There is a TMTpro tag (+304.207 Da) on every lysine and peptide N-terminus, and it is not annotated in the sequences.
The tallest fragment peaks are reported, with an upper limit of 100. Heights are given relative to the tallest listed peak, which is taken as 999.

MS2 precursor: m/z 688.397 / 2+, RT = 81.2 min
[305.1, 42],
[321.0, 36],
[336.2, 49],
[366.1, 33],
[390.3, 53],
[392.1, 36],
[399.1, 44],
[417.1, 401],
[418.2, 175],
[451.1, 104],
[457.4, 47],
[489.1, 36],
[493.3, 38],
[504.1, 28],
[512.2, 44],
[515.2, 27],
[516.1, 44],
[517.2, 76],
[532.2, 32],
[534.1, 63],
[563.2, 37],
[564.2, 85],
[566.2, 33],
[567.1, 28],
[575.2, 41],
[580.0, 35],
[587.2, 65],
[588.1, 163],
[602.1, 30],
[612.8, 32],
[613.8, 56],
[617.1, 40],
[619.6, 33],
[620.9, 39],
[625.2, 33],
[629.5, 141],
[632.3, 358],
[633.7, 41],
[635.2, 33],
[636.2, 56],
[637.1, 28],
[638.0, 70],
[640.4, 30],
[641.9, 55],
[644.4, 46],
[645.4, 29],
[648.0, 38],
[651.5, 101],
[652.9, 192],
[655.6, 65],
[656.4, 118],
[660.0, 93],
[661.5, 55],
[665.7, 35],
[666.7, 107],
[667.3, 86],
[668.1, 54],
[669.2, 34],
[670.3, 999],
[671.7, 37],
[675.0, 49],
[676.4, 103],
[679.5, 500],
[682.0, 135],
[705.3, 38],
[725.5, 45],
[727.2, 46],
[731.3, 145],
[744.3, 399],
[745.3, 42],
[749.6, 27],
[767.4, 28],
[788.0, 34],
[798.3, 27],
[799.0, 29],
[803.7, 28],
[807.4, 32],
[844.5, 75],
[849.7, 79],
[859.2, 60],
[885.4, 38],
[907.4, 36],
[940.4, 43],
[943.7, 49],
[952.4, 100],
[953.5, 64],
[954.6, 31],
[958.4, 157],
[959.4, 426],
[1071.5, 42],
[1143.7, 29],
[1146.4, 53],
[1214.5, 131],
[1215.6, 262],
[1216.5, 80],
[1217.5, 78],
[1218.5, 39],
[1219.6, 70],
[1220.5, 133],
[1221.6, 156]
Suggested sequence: IVDVIDQNR
Match confidence: 99%
PTMs: only the fixed ones | Elemental formula: C53[13C]7H103N15[15N]2O19 | Share of listed intensity explained: 32% | Bonds covered: 6 of 8 | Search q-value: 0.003 | Precursor neutral mass: 1374.779 Da | Peptide ends: one end was not made by the enzyme | Order not fixed by the main ion series: Q7-R9
Annotation:
precursor-H2O 2+ 679.5
b6 959.4
y3 417.1
y6 744.3
b3 632.3
b1 418.2
y8 958.4
b4 731.3
b2 517.2
b5 844.5
y7 859.2
y3-H2O 399.1
y8-H2O 940.4
y6 isotope 745.3

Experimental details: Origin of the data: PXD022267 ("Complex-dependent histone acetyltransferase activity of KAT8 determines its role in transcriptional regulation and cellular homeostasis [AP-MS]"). The sample is from Homo sapiens. Anti-FLAG M2 immunoprecipitation from THP-1 lysates, on-bead LysC/trypsin digestion, TMTpro 16-plex labelling, high-pH reversed-phase fractionation into superfractions; nanoAcquity UPLC, 50 cm EasySpray column, Orbitrap Fusion Lumos SPS-MS3. Recorded for this sample: strain: THP-1; material: cells, anti-FLAG immunoprecipitate; treatment: anti-FLAG pull-down; mixed bait: parental, FLAG-KANSL2, FLAG-KANSL3, FLAG-KAT8. The proteins were cleaved with trypsin. Spectra were acquired by CID fragmentation; the instrument was Orbitrap Fusion Lumos. Fragment m/z values are accurate only to about 0.5.